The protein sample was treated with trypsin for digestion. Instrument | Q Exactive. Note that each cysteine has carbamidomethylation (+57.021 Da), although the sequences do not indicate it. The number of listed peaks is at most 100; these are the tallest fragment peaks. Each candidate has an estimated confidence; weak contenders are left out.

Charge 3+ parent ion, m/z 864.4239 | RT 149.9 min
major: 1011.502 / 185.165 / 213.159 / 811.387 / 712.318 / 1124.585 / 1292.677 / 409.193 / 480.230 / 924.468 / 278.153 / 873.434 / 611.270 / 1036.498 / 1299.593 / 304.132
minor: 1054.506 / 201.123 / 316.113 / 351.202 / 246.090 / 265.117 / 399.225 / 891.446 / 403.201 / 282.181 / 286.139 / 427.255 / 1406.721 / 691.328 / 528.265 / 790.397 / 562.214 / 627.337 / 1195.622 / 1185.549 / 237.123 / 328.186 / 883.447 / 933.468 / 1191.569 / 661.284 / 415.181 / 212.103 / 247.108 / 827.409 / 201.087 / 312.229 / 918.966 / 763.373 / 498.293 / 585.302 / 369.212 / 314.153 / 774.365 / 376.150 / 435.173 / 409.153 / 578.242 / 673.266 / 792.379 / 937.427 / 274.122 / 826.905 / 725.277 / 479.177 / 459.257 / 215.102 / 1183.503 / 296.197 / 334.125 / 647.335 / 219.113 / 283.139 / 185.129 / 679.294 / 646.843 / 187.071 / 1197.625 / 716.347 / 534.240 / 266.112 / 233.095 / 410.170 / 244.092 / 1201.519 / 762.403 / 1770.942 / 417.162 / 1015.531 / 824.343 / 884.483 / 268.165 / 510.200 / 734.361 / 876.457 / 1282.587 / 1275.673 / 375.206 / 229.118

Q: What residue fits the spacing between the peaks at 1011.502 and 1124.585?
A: Peak-to-peak difference 113.083; matches leucine or isoleucine (L/I), residue mass 113.084.

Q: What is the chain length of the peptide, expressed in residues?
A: It contains 23 residues.

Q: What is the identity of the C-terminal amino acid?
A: K (lysine).

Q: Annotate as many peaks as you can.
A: 185.129 -> int(AL), 185.165 -> a2, 187.071 -> int(DA), 201.087 -> int(AE), 201.123 -> int(LS), 212.103 -> int(NP), 213.159 -> b2, 215.102 -> int(VD), 233.095 -> int(TM), 237.123 -> int(YT-CO), 246.090 -> int(MN), 247.108 -> int(YT-H2O), 265.117 -> int(YT), 278.153 -> y2, 282.181 -> int(PAL), 283.139 -> int(NPA), 286.139 -> int(VDA), 304.132 -> int(TMA), 312.229 -> b3, 316.113 -> int(DAE), 328.186 -> int(LVD), 334.125 -> int(MAM), 369.212 -> int(PALS), 399.225 -> int(LVDA), 403.201 -> int(VTMA), 409.153 -> int(YMN), 409.193 -> y3, 415.181 -> int(VDAE), 427.255 -> b4, 435.173 -> int(TMAM), 479.177 -> int(DAEY), 480.230 -> y4, 498.293 -> b5, 510.200 -> int(TYMN), 611.270 -> y5, 627.337 -> b6, 646.843 -> y12^2, 712.318 -> y6, 762.403 -> a7, 790.397 -> b7, 811.387 -> y7, 873.434 -> b8-H2O, 891.446 -> b8, 924.468 -> y8, 1011.502 -> y9, 1036.498 -> b9-H2O, 1054.506 -> b9, 1124.585 -> y10, 1185.549 -> b10, 1195.622 -> y11, 1292.677 -> y12, 1299.593 -> b11, 1406.721 -> y13

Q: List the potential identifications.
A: {"VLVDAEYTYMNPALSLVTMAMMK": "confident"}

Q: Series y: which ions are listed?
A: y2, y3, y4, y5, y6, y7, y8, y9, y10, y11, y12 and y13.

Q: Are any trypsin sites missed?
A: There are none.

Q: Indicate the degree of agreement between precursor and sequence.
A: The computed m/z is 864.4258; the error is therefore -2.2 ppm.

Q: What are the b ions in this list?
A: b2, b3, b4, b5, b6, b7, b8, b9, b10 and b11.